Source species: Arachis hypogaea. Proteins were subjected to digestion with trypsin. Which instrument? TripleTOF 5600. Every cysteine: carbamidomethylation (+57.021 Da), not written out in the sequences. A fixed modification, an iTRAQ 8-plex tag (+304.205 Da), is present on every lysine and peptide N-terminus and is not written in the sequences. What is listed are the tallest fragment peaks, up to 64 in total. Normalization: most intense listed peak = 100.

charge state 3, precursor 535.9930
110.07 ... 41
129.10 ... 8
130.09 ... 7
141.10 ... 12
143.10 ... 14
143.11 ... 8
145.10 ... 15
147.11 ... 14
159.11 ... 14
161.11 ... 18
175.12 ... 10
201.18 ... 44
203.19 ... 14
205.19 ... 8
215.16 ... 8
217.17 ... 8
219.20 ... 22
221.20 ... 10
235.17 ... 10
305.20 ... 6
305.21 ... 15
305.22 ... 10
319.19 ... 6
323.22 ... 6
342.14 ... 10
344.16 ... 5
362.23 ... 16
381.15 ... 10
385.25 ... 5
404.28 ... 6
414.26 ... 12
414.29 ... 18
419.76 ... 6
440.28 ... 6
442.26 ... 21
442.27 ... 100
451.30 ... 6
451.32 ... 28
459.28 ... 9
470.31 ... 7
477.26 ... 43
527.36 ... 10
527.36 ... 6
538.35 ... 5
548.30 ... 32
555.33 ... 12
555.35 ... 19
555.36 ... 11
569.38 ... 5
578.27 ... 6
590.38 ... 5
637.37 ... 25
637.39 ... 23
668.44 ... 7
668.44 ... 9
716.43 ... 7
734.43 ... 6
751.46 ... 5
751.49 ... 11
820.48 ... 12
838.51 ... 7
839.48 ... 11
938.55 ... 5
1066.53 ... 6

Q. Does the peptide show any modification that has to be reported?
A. No modification to report.

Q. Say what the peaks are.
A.
  451.32 y1 +K
  637.39 y3 +GE
  319.19 y3++
  938.55 y6 +TSI
  442.27 b1 +H
  555.36 b2 +I
  668.44 b3 +L
  385.25 b4++ +T
  820.48 y5-NH3
  751.49 b4-H2O
  838.51 b5-H2O
  419.76 b5-H2O++
  527.36 a2
  110.07 imm H

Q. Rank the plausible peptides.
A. HILTSIGEK
Confidence in the match: secure, 98%

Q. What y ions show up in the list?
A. y1, y3 and y6.

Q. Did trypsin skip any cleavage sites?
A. No.

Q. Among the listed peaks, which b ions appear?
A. b1, b2, b3 and b4.